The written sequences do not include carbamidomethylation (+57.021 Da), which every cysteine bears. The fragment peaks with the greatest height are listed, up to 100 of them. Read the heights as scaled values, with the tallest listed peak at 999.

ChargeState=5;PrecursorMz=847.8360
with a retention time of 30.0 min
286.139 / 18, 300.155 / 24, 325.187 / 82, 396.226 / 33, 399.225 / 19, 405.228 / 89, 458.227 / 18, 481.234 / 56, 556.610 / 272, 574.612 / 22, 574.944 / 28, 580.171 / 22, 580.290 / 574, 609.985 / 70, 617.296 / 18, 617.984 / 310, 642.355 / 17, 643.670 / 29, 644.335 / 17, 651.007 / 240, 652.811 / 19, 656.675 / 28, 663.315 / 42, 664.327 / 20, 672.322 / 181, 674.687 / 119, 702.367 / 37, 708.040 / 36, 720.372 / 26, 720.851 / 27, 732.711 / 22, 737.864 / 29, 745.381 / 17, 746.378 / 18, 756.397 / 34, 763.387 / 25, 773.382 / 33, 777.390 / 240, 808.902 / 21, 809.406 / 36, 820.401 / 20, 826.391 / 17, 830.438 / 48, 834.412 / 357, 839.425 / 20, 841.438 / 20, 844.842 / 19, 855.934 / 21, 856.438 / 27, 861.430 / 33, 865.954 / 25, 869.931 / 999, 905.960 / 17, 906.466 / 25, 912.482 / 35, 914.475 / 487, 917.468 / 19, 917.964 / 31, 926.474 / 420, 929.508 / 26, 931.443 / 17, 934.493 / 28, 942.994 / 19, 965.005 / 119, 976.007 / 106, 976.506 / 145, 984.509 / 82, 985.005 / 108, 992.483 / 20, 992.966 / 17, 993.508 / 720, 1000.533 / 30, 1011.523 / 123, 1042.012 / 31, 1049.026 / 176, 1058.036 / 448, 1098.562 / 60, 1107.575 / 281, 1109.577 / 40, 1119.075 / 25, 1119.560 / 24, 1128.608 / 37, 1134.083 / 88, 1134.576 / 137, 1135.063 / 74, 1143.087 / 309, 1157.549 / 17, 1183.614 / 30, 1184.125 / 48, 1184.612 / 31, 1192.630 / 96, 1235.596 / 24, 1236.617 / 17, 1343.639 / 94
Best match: TLANQEHHPESVPINALVAVEGTPLQEQQRVETVDMVR
Confidence in the match: 99%
Modified residues: none
Formula: C181H296N54O61S
Mass error: -0.1 ppm
Intensity explained: 86%
Bonds covered: 18 of 37
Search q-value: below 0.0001
Source protein: Biotin synthase (bioB, Q1DCV9)
Position in protein: 235-272
Organism: Myxococcus xanthus
Order not shown by the fragments: T1-H8, P9-V12, E27-E32, T33-D35, M36-R38
Matched peaks: VEG internal = 286.139, AVE internal = 300.155, PIN internal = 325.187, PINA internal = 396.226, VAVE internal = 399.225, y3 = 405.228, b15³⁺ = 556.610, b16³⁺ = 580.290, y15³⁺ = 609.985, b17³⁺ = 617.984, y16³⁺ = 643.670, b18³⁺ = 651.007, b12-H2O²⁺ = 663.315, b12²⁺ = 672.322, b19³⁺ = 674.687, y6-H2O = 702.367, y6 = 720.372, b13²⁺ = 720.851, y12²⁺ = 745.381, b14²⁺ = 777.390, y13²⁺ = 809.406, b15²⁺ = 834.412, y14²⁺ = 865.954, b16²⁺ = 869.931, y15-NH3²⁺ = 905.960, y15-NH3²⁺ iso1 = 906.466, y15²⁺ = 914.475, b17-H2O²⁺ = 917.468, b17-NH3²⁺ = 917.964, b17²⁺ = 926.474, b8 = 931.443, y16²⁺ = 965.005, b18²⁺ = 976.007, b18²⁺ iso1 = 976.506, y17-H2O²⁺ = 984.509, y17-NH3²⁺ = 985.005, y17²⁺ = 993.508, b19²⁺ = 1011.523, y18-H2O²⁺ = 1049.026, y18²⁺ = 1058.036, y19-H2O²⁺ = 1098.562, y19²⁺ = 1107.575, y20-H2O²⁺ = 1134.083, y20-NH3²⁺ = 1134.576, y20²⁺ = 1143.087, y21-H2O²⁺ = 1183.614, y21-H2O²⁺ iso1 = 1184.125, b12 = 1343.639

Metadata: organism=Myxococcus xanthus DK 1622. The sample: strain: DK1622 background; material: cells. Enzyme: trypsin. Spectra were recorded on Orbitrap Exploris 480 using HCD fragmentation.